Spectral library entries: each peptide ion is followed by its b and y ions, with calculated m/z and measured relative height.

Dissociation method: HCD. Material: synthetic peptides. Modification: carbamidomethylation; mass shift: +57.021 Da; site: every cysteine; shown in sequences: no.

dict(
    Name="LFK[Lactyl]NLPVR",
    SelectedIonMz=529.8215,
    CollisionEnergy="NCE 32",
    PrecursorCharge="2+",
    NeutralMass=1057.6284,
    MZ=[175.119, 261.160, 274.187, 371.240, 399.745, 461.276, 473.279, 484.324, 575.319, 598.367, 688.403, 785.456, 798.483, 945.552],
    relInt=[1.00, 0.25, 0.03, 0.47, 0.05, 0.16, 0.09, 0.23, 0.13, 0.62, 0.09, 0.07, 0.89, 0.21],
    ion=["y1", "b2", "y2", "y3", "y6^2", "b3", "y7^2", "y4", "b4", "y5", "b5", "b6", "y6", "y7"]
)

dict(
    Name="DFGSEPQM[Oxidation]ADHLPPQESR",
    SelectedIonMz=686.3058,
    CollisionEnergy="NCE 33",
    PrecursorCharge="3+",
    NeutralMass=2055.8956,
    MZ=[175.119, 262.151, 263.103, 320.124, 357.182, 407.156, 616.305, 633.251, 648.804, 713.358, 761.359, 826.442, 897.907, 963.501, 1078.528, 1149.565, 1296.600],
    relInt=[0.18, 0.07, 0.21, 0.10, 0.13, 0.04, 0.12, 0.04, 0.04, 1.00, 0.30, 0.11, 0.14, 0.10, 0.06, 0.05, 0.03],
    ion=["y1", "y2", "b2", "b3", "y6^2", "b4", "y5", "b6", "y11^2", "y6", "y13^2", "y7", "y16^2", "y8", "y9", "y10", "y11"]
)

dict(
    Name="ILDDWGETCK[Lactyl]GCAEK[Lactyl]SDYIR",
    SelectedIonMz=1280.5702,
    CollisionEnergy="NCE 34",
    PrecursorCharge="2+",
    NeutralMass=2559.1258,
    MZ=[175.119, 227.175, 288.203, 342.202, 451.266, 457.229, 566.293, 653.325, 853.441, 982.484, 1053.521],
    relInt=[1.00, 0.17, 0.26, 0.20, 0.78, 0.24, 0.21, 0.59, 0.48, 0.24, 0.36],
    ion=["y1", "b2", "y2", "b3", "y3", "b4", "y4", "y5", "y6", "y7", "y8"]
)

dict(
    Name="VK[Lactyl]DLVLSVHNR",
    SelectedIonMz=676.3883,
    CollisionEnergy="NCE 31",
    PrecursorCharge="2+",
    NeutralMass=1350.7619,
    MZ=[175.119, 289.162, 300.192, 314.189, 363.206, 415.219, 426.221, 525.289, 526.796, 528.303, 589.332, 612.321, 626.854, 725.405, 824.474, 827.487, 937.558, 1052.585],
    relInt=[1.00, 0.26, 0.50, 0.13, 0.03, 0.85, 0.22, 0.23, 0.05, 0.37, 0.04, 0.51, 0.12, 0.82, 0.59, 0.02, 0.30, 0.95],
    ion=["y1", "y2", "b2", "b5^2", "y6^2", "b3", "y3", "y4", "y9^2", "b4", "b10^2", "y5", "y10^2", "y6", "y7", "b7", "y8", "y9"]
)